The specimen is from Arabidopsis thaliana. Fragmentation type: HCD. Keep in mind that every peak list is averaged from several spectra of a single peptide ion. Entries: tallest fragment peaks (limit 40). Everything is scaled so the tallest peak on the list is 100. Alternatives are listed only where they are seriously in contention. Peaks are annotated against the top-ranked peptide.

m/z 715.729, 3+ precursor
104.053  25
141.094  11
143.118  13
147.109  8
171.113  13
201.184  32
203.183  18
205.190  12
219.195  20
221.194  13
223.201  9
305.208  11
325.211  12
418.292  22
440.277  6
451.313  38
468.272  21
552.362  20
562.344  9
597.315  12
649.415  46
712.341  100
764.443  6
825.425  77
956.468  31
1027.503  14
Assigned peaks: y1+ (451.313); y2+ (552.362); y3+ (649.415); y3++ (325.211); y4+ (764.443); b1+ (468.272); b2+ (597.315); b3+ (712.341); b4+ (825.425); b5+ (956.468); b6+ (1027.503); a1+ (440.277); int(GI-CO) (143.118); int(GI) (171.113); imm. M (104.053); whole tag (305.208)
Shortlist:
1. (itraq8)-YEDLMAAGIIDPTK(itraq8) | high
Elemental formula: C82[13C]14H157N21[15N]2O29S | Calculated monoisotopic mass: 2144.1649 Da | Matched intensity: 74% | Cleavages seen: 10 of 13 | Order not shown by the fragments: A7-I10